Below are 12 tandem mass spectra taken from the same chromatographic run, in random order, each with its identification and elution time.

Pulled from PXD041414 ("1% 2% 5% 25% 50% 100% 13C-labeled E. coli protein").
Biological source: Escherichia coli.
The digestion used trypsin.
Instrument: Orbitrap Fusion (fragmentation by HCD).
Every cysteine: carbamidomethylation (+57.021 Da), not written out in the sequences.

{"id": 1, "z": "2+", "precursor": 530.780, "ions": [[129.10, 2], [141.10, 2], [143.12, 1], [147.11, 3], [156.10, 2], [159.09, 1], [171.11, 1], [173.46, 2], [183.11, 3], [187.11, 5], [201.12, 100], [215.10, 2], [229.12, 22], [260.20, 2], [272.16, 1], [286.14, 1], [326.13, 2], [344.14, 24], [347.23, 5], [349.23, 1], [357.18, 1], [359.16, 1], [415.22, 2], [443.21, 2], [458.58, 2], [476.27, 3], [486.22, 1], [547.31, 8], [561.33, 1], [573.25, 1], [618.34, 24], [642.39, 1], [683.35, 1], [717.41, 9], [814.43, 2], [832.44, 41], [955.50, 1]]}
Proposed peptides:
#1 DIDVAAESLK [secure]
Fragment assignments:
201.12,a2
832.44,y8
344.14,b3
618.34,y6
229.12,b2
717.41,y7
547.31,y5
347.23,y3
187.11,internal DV-CO
476.27,y4
147.11,y1
443.21,b4
415.22,a4
215.10,internal DV
260.20,y2
129.10,y1-H2O
326.13,b3-H2O
814.43,y8-H2O
143.12,internal VA-CO
286.14,internal DVA
357.18,internal DVAA
359.16,internal AAES
171.11,internal VA
Retention time: 34.9 min

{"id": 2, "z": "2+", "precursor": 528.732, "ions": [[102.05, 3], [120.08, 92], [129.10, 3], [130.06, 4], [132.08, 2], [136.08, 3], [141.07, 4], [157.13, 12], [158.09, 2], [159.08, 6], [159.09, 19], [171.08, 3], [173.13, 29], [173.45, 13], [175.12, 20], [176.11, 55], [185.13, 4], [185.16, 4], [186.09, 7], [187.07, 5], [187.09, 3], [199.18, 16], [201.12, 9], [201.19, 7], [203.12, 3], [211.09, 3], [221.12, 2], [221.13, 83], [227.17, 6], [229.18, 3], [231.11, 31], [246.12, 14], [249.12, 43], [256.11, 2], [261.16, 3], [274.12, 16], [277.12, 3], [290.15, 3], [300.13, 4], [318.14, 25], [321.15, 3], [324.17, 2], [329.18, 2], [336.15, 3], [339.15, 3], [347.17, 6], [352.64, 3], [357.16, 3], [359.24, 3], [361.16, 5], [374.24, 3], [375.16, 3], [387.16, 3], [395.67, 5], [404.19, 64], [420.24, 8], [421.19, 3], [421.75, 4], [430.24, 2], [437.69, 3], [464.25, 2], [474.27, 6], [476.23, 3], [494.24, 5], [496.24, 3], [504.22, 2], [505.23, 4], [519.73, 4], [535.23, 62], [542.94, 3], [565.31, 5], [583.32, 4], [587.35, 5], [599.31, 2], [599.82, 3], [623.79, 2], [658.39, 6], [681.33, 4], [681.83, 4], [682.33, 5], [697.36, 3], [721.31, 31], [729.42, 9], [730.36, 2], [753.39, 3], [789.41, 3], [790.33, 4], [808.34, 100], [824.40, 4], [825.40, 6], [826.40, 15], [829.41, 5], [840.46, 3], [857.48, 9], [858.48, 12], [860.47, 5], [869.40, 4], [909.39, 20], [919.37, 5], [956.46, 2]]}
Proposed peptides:
#1 FTSWMGGDR [secure]
Fragment assignments:
808.34,y7
120.08,F immonium
221.13,a2
404.19,y4
535.23,y5
249.12,b2
721.31,y6
231.11,b2-H2O
318.14,b3-H2O
175.12,y1
909.39,y8
159.09,W immonium
274.12,internal SW
246.12,internal SW-CO
347.17,y3
395.67,y7-H2O(2+)
361.16,y6(2+)
790.33,y7-H2O
519.73,precursor-H2O(2+)
336.15,b3
375.16,internal TSW
357.16,internal TSW-H2O
290.15,y2
387.16,y4-NH3
352.64,y6-NH3(2+)
256.11,internal SW-H2O
158.09,y1-NH3
504.22,b4-H2O
Likely co-fragmented peptide: TVQAALDIAR, 2+, precursor 529.30. Ions: b2 201.12, b3 329.18, y3 359.24, y4 474.27, y5 587.35, y6 658.39, y7 729.42, y8 857.48
Retention time: 32.3 min

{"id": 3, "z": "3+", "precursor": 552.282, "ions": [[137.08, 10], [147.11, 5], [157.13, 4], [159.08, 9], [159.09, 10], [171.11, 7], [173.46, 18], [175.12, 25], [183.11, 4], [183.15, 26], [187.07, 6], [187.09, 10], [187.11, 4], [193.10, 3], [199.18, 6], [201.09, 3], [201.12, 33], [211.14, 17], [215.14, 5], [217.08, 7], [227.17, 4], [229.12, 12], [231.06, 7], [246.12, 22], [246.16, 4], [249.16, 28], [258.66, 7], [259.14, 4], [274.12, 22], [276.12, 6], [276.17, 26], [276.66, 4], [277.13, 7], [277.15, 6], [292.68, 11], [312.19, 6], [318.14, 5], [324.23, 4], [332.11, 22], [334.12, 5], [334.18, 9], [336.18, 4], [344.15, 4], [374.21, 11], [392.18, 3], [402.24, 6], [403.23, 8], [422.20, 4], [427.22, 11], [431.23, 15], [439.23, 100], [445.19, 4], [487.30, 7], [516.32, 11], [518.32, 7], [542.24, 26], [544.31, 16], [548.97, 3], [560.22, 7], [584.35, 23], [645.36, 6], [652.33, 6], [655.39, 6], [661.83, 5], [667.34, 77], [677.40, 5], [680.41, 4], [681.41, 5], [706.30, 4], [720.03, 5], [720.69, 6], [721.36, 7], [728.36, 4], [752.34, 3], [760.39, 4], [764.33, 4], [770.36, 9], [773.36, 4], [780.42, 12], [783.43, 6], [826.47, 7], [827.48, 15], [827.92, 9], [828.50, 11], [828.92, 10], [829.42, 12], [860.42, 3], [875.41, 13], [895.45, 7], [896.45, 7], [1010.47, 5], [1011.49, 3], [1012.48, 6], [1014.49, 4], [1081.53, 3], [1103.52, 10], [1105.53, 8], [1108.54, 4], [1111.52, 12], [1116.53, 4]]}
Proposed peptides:
#1 LGYPITDDLDIYTR [secure]
Fragment assignments:
439.23,y3
667.34,y5
542.24,internal PITDD
276.17,y2
175.12,y1
332.11,internal TDD
544.31,b5
431.23,b4
875.41,b8
1111.52,y9
780.42,y6
427.22,internal PITD
516.32,a5
1103.52,b10
334.18,b3
827.92,precursor(2+)
403.23,a4
896.45,y7 M+1
895.45,y7
171.11,b2
652.33,y11-H2O(2+)
645.36,b6
312.19,internal PIT
1010.47,y8
318.14,internal GYP
422.20,y3-NH3
276.66,y4(2+)
445.19,internal ITDD
259.14,y2-NH3
344.15,internal DDL
760.39,b7
392.18,internal DIY
Retention time: 71.5 min

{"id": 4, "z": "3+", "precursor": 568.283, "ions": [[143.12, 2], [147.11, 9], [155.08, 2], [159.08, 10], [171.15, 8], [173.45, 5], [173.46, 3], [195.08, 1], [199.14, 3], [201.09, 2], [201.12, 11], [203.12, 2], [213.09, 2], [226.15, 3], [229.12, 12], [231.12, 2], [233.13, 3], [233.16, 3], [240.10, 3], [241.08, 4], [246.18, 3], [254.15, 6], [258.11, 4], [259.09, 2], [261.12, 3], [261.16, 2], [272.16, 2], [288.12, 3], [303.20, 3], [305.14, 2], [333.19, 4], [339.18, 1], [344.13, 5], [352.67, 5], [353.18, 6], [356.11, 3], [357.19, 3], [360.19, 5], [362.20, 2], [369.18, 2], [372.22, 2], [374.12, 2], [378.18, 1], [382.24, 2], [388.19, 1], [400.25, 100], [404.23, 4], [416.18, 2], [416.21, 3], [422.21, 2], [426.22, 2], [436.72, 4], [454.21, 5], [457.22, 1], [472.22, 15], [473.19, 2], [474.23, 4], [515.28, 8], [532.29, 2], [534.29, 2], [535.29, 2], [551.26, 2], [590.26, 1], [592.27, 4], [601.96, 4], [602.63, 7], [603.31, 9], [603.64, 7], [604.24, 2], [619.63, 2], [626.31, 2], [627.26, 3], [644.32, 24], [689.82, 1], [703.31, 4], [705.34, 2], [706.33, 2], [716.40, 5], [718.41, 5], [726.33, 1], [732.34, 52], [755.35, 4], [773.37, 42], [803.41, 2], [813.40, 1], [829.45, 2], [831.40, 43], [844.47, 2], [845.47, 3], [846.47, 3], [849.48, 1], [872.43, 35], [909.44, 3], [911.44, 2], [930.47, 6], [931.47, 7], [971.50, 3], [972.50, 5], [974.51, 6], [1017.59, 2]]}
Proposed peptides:
#1 KPMDPYVVEEDPGVK [secure]
Fragment assignments:
400.25,y4
732.34,b6
831.40,b7
773.37,y7
872.43,y8
644.32,y6
472.22,b4
229.12,internal VE
201.12,internal VE-CO
147.11,y1
515.28,y5
171.15,internal VV-CO
931.47,b8 M+1
930.47,b8
254.15,internal PGV
360.19,internal PYV
454.21,b4-H2O
344.13,internal PMD
755.35,y7-H2O
703.31,internal PMDPYV
436.72,y8(2+)
241.08,internal EE-H2O
226.15,b2
199.14,internal VV
971.50,y9
233.13,internal PY-CO
303.20,y3
356.11,internal EED-H2O
261.12,internal PY
357.19,b3
416.21,b7(2+)
246.18,y2
604.24,internal PMDPY
473.19,internal VEED
374.12,internal EED
155.08,internal PG
382.24,y4-H2O
803.41,a7
369.18,internal DPGV
213.09,internal DP
551.26,b5-H2O
626.31,y6-H2O
259.09,internal EE
378.18,y7-H2O(2+)
339.18,b3-H2O
813.40,b7-H2O
Retention time: 33.0 min

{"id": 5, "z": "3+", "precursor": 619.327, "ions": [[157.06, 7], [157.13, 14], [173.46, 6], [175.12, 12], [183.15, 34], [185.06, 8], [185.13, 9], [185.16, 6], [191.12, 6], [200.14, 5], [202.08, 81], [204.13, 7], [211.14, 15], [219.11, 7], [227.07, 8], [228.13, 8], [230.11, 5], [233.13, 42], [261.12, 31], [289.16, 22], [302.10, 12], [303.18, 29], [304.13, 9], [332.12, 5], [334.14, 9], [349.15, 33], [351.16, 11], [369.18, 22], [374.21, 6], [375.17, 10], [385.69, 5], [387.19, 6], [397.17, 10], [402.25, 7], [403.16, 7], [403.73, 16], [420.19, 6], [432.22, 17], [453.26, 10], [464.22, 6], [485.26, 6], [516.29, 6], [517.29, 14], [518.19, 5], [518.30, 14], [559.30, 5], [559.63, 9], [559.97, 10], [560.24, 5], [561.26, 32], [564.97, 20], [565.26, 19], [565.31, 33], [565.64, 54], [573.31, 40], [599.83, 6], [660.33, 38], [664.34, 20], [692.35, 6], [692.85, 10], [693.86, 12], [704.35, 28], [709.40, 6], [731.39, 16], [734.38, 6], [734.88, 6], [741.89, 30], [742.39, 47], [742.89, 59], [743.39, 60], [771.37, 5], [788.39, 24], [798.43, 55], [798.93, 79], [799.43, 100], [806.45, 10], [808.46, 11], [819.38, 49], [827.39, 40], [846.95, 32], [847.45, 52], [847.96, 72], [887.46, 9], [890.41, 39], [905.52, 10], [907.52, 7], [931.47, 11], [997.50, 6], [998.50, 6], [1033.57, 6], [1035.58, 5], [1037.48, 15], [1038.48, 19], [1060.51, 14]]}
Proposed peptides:
#1 YPIVRPQDVQVEEQR [secure]
Fragment assignments:
799.43,y13(2+) M+2
798.93,y13(2+) M+1
847.96,y14(2+) M+2
743.39,y12(2+) M+3
742.89,y12(2+) M+2
798.43,y13(2+)
565.64,y14(3+) M+2
847.45,y14(2+) M+1
742.39,y12(2+) M+1
233.13,a2
660.33,y5
565.31,y14(3+) M+1
561.26,y4
846.95,y14(2+)
261.12,b2
741.89,y12(2+)
303.18,y2
788.39,y6
564.97,y14(3+)
432.22,y3
175.12,y1
692.85,y11(2+) M+1
887.46,y7
485.26,b8(2+)
692.35,y11(2+)
709.40,b6-NH3
374.21,b3
771.37,y6-NH3
385.69,y6-H2O(2+)
Retention time: 35.4 min

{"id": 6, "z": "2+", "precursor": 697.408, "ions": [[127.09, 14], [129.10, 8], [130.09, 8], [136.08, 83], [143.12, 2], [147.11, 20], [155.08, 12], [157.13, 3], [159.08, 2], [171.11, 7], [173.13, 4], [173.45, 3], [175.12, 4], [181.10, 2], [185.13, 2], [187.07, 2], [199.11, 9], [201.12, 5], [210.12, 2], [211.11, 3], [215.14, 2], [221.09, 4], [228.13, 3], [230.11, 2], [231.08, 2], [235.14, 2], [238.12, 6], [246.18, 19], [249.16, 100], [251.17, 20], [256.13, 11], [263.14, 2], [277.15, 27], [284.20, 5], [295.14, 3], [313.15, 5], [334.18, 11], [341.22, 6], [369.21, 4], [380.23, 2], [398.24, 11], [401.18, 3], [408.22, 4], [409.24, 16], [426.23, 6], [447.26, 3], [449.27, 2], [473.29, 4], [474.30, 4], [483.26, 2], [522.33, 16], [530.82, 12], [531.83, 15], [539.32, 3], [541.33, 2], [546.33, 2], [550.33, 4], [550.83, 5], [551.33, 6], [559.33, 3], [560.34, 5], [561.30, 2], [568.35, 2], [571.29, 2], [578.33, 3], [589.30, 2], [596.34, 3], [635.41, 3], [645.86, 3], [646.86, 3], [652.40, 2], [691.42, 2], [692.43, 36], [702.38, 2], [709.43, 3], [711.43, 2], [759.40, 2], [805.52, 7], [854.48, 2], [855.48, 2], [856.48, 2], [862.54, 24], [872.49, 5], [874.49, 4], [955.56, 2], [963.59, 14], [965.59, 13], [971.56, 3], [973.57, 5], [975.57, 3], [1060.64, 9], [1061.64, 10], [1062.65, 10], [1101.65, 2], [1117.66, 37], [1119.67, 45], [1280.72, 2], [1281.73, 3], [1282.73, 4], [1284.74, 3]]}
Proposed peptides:
#1 LYGPTGIGILYVK [secure]
Fragment assignments:
249.16,a2
136.08,Y immonium
1117.66,y11
692.43,y6
277.15,b2
862.54,y8
147.11,y1
246.18,y2
522.33,y4
409.24,y3
963.59,y9
127.09,internal GP-CO
155.08,internal GP
530.82,y10(2+)
256.13,internal GPT
334.18,b3
1062.65,y10 M+2
1061.64,y10 M+1
1060.64,y10
199.11,internal PT
129.10,y1-H2O
130.09,y1-NH3
805.52,y7
171.11,internal GI
551.33,y11-H2O(2+) M+2
426.23,internal PTGIG
341.22,internal GIGI
238.12,internal GPT-H2O
550.83,y11-H2O(2+) M+1
284.20,internal IGI
313.15,internal GPTG
872.49,b9
550.33,y11-H2O(2+)
473.29,y9-H2O(2+)
1282.73,y12 M+2
369.21,internal PTGI
221.09,internal YG
1281.73,y12 M+1
635.41,y5
559.33,y11(2+)
447.26,internal GILY
228.13,internal GIG
539.32,internal PTGIGI
181.10,internal PT-H2O
589.30,b6
1280.72,y12
759.40,b8
702.38,b7
561.30,a6
263.14,internal YV
143.12,internal GI-CO
235.14,internal YV-CO
855.48,b9-H2O M+1
854.48,b9-H2O
159.08,internal TG
571.29,b6-H2O
Retention time: 67.6 min

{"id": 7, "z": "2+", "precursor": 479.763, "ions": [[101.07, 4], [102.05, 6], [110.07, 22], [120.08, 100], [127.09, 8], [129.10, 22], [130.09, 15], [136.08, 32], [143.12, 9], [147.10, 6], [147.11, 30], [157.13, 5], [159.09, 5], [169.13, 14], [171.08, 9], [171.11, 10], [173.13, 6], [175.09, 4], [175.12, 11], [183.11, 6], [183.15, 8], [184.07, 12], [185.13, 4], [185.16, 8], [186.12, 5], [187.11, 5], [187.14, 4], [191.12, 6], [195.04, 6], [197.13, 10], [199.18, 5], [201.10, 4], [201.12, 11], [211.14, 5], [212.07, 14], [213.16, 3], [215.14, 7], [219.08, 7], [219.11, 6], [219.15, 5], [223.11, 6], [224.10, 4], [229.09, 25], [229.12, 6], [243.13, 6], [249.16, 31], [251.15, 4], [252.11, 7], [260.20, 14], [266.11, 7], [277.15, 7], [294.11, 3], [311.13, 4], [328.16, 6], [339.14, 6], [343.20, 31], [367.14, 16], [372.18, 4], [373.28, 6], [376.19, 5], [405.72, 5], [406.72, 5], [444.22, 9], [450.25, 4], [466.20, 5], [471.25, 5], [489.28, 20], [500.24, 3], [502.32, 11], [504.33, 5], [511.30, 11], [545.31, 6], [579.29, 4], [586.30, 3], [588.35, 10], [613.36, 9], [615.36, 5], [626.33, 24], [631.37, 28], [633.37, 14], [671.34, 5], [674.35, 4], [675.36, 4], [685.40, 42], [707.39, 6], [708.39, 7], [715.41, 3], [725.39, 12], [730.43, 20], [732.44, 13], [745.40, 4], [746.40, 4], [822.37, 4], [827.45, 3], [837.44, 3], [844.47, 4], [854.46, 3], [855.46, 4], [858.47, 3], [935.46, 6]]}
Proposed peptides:
#1 NNVEELLK [secure]
Fragment assignments:
147.11,y1
631.37,y5
229.09,b2
129.10,y1-H2O
730.43,y6
130.09,y1-NH3
260.20,y2
212.07,b2-NH3
502.32,y4
613.36,y5-H2O
328.16,b3
102.05,E immonium
373.28,y3
471.25,precursor-NH3(2+)
311.13,b3-NH3
201.10,a2
844.47,y7
827.45,y7-NH3
Retention time: 31.7 min

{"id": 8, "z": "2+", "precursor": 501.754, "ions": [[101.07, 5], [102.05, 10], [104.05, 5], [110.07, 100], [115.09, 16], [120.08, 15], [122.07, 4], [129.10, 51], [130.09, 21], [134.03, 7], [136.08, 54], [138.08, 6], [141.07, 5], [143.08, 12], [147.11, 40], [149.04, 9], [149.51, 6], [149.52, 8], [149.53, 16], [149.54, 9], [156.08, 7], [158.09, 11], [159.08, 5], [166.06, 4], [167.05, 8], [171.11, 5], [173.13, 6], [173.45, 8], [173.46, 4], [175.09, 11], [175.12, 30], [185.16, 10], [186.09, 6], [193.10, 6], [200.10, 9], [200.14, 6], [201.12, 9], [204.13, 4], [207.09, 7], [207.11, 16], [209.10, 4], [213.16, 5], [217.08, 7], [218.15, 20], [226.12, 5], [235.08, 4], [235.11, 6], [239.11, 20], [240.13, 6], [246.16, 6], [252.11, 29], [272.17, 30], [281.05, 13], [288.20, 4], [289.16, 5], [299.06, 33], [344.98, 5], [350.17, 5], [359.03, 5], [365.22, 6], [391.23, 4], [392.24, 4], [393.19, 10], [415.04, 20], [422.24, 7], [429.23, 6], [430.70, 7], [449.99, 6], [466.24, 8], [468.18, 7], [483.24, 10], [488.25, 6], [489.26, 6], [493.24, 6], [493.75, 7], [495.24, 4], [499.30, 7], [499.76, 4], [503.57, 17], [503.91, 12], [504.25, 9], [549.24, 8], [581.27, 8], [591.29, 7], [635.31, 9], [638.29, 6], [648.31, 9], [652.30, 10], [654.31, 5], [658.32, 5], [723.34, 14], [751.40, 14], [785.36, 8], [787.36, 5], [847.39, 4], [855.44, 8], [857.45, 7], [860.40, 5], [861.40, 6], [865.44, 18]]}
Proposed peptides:
#1 HNSEIGFAK [secure]
Fragment assignments:
110.07,H immonium
129.10,y1-H2O
147.11,y1
252.11,b2
130.09,y1-NH3
218.15,y2
865.44,y8
120.08,F immonium
751.40,y7
102.05,E immonium
201.12,y2-NH3
785.36,b7
581.27,b5
468.18,b4
422.24,y4
493.75,precursor-NH3(2+) M+1
638.29,b6
200.14,y2-H2O
493.24,precursor-NH3(2+)
365.22,y3
235.08,b2-NH3
Retention time: 12.3 min

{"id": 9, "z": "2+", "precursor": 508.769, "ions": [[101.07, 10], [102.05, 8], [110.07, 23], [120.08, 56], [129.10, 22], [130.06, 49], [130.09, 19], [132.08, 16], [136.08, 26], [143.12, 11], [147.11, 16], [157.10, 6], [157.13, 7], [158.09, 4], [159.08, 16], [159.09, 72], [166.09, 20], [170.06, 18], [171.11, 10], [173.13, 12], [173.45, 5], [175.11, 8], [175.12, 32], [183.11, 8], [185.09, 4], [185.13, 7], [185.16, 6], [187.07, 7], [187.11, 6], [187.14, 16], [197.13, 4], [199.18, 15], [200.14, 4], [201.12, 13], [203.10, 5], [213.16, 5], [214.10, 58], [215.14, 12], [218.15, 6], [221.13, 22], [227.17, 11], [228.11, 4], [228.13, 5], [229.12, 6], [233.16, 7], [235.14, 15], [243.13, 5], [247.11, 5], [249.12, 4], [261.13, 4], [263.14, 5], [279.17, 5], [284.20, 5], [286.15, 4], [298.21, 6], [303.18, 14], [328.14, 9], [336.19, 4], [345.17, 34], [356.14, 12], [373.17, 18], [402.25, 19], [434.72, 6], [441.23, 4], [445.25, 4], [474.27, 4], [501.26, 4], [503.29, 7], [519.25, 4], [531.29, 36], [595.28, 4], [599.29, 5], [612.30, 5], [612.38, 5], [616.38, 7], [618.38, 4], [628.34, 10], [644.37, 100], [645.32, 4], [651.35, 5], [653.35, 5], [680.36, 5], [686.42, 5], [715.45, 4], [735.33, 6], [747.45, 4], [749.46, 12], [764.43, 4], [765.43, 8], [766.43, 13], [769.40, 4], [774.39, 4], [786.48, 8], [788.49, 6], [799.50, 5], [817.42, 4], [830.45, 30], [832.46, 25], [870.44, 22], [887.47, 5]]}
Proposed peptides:
#1 WWLEVQR [secure]
Fragment assignments:
644.37,y5
159.09,W immonium
531.29,y4
345.17,a2
175.12,y1
830.45,y6
402.25,y3
373.17,b2
303.18,y2
101.07,Q immonium
102.05,E immonium
158.09,y1-NH3
286.15,y2-NH3
Retention time: 57.1 min

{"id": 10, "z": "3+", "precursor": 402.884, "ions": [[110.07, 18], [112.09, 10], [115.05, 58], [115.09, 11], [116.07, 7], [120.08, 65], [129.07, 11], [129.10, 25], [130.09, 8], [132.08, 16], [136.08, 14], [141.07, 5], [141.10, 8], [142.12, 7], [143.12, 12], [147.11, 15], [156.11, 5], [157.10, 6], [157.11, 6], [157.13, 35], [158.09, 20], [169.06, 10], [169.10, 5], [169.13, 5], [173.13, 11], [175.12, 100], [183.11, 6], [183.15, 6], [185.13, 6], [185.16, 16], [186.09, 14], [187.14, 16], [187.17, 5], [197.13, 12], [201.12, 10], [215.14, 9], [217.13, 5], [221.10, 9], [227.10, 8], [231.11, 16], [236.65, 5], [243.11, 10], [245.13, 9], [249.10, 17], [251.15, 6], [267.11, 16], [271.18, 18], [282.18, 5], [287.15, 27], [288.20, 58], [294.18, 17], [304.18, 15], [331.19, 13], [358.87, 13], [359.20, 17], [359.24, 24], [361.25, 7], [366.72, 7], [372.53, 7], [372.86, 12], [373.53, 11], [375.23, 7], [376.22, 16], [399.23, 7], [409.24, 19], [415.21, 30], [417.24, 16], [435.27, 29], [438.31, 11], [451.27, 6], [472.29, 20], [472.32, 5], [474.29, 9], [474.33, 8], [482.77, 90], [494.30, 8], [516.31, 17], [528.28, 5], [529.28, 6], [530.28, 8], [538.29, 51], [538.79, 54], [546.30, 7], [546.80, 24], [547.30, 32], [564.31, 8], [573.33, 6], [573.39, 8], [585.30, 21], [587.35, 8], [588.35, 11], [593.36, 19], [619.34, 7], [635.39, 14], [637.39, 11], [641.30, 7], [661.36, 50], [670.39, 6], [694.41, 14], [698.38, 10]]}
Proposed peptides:
#1 GGQFRPEFLR [secure]
Fragment assignments:
175.12,y1
482.77,y7(2+)
120.08,F immonium
115.05,b2
288.20,y2
538.79,y8-NH3(2+) M+1
538.29,y8-NH3(2+)
661.36,y5
547.30,y8(2+) M+1
435.27,y3
546.80,y8(2+)
158.09,y1-NH3
409.24,y6(2+)
271.18,y2-NH3
331.19,y5(2+)
243.11,b3
112.09,R-NH3 immonium
564.31,y4
546.30,y4-H2O
157.11,y1-H2O
Retention time: 34.9 min

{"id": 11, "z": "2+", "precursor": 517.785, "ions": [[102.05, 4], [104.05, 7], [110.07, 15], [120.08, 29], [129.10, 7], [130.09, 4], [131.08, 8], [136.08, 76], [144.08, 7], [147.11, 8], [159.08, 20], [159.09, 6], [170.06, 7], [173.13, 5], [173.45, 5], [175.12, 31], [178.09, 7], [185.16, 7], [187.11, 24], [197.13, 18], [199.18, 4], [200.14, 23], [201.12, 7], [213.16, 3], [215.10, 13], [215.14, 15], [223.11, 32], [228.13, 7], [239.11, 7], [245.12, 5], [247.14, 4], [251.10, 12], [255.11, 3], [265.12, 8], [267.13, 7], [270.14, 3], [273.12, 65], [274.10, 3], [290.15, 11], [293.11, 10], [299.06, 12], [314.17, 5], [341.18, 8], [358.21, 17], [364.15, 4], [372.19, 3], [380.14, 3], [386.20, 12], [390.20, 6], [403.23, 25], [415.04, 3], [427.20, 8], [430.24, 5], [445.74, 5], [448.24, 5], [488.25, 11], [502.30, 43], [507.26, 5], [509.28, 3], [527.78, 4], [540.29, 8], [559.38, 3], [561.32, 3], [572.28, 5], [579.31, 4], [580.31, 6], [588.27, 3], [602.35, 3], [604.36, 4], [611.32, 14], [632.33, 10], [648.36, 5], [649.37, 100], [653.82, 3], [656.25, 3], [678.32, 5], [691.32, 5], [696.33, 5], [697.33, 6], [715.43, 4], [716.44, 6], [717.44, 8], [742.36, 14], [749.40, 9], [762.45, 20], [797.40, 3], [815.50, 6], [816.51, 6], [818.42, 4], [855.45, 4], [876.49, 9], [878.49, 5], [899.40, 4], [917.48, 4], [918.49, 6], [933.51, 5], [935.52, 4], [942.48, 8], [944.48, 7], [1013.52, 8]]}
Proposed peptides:
#1 TGNIFVLDR [secure]
Fragment assignments:
649.37,y5
273.12,b3
502.30,y4
175.12,y1
120.08,F immonium
403.23,y3
159.08,b2
762.45,y6
358.21,a4
386.20,b4
290.15,y2
876.49,y7
131.08,a2
430.24,y7-NH3(2+)
933.51,y8
245.12,a3
509.28,precursor-NH3(2+)
255.11,b3-H2O
Retention time: 44.9 min

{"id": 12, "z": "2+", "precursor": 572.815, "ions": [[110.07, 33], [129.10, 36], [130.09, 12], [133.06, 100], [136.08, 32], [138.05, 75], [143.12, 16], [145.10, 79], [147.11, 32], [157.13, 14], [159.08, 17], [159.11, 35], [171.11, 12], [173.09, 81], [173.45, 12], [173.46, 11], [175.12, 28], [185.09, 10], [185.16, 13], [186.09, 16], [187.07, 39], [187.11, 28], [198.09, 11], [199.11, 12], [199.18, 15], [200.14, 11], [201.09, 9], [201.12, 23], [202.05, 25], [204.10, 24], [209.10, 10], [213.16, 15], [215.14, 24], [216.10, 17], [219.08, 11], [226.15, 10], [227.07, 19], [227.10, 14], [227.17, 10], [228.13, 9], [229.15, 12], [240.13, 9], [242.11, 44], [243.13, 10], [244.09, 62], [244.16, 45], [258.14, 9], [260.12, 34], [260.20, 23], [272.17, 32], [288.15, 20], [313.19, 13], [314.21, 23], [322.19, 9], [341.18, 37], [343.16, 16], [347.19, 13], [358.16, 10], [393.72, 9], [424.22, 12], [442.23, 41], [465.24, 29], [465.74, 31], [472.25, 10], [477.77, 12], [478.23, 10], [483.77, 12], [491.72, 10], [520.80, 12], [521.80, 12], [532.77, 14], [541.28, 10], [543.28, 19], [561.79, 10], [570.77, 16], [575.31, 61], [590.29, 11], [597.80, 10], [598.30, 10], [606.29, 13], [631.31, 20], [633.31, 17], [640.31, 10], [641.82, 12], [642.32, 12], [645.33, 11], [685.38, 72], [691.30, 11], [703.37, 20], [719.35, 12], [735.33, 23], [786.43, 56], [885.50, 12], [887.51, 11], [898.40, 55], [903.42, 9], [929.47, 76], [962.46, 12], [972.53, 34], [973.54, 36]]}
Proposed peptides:
#1 TASVTPSSAVPK [secure]
Fragment assignments:
173.09,b2
145.10,a2
685.38,y7
786.43,y8
244.16,y2
242.11,b3-H2O
442.23,b5-H2O
341.18,b4-H2O
973.54,y10 M+1
129.10,y1-H2O
972.53,y10
260.12,b3
147.11,y1
288.15,internal SVT
343.16,internal PSSA
130.09,y1-NH3
885.50,y9
477.77,y10-H2O(2+)
226.15,y2-H2O
258.14,internal ASV
240.13,internal ASV-H2O
393.72,y8(2+)
Retention time: 15.6 min